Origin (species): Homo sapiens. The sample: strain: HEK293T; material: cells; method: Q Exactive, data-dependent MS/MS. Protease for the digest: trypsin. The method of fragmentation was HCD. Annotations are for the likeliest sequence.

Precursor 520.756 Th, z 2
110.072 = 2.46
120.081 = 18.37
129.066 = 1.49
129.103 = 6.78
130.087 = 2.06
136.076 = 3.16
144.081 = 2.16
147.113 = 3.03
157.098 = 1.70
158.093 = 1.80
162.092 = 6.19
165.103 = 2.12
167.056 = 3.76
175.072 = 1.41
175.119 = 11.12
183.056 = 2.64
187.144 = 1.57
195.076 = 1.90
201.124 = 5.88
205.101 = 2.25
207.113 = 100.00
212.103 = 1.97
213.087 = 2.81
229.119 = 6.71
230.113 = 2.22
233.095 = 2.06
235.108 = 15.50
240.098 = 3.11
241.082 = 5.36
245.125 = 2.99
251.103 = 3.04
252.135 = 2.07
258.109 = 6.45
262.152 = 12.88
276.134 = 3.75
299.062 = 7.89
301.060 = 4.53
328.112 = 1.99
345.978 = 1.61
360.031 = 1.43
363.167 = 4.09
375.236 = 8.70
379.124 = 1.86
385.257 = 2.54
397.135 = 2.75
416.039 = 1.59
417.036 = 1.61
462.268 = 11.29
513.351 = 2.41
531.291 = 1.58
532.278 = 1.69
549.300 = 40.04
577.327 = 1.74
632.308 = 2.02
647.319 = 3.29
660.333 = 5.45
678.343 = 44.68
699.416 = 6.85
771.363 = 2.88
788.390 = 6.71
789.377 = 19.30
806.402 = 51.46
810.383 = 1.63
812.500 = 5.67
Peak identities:
  175.119 y1
  262.152 y2
  375.236 y3
  462.268 y4
  549.300 y5
  678.343 y6
  806.402 y7
  235.108 b2
  363.167 b3
  158.093 y1-NH3
  245.125 y2-NH3
  531.291 y5-H2O
  532.278 y5-NH3
  660.333 y6-H2O
  788.390 y7-H2O
  789.377 y7-NH3
  207.113 a2
  175.072 SS internal
  201.124 SL internal
  230.113 QQ[Deamidated]-CO internal
  258.109 QQ[Deamidated] internal
  276.134 FQ internal
  120.081 immonium F
Top hit: SFQQ[Deamidated]SSLSR (confidence 99%)
Modifications: deamidation on Q4
Cleavages seen: 7 of 8
Source protein: Matrin-3 (MATR3, P43243)
Residues: 4-12
Species: Homo sapiens
Neutral mass: 1039.497 Da
Order not fixed by the main ion series: S1-F2